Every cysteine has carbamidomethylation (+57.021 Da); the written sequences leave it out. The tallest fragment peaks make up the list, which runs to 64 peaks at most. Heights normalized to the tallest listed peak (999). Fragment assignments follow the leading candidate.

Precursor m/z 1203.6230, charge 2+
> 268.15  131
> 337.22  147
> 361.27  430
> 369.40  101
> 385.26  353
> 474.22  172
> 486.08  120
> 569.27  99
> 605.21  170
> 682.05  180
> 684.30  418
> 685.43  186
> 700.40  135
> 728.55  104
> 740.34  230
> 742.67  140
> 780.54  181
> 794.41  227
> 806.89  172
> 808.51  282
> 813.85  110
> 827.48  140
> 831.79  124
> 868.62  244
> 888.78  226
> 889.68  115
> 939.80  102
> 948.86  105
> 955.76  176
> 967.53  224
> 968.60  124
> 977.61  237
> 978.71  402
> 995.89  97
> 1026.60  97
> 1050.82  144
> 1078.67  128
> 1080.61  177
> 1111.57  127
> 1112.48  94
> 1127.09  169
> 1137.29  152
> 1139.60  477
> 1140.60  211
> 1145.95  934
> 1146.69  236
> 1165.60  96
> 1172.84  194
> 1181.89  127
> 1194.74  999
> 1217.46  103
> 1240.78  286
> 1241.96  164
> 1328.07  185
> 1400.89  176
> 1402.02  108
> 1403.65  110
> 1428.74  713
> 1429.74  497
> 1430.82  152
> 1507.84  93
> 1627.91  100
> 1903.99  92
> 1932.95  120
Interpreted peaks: y3 at 361.27, y4 at 474.22, y9 at 977.61, y10 at 1078.67, y11 at 1165.60, y14 at 1507.84, y21++ at 1145.95, b3 at 385.26, b5 at 569.27, b6 at 684.30, b9 at 1026.60, b10 at 1139.60, b11 at 1240.78, b13 at 1428.74, b7-NH3 at 780.54, a10 at 1111.57, a18 at 1903.99, b6 13C at 685.43, b10 13C at 1140.60, b11 13C at 1241.96, b13 13C at 1429.74
Putative IDs:
1) DIRPSDITQITSTPTSSMLTIK with an M+1 precursor - leaning
2) DIRPSDITQ[+0.9840]ITSTPTSSMLTIK - doubtful
Protein's organism: Homo sapiens | Precursor neutral mass: 2405.231 Da (M+1 peak)

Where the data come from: Sample: Homo sapiens. The sample: material: skeletal muscle biopsy; clinical group: healthy (no neuromuscular disorder); extract: whole tissue protein lysate, tryptic digest. The peptides come from proteins digested with trypsin. Which instrument and fragmentation? Orbitrap Fusion Lumos and HCD. The fragment scans are low resolution (about ±0.5 m/z).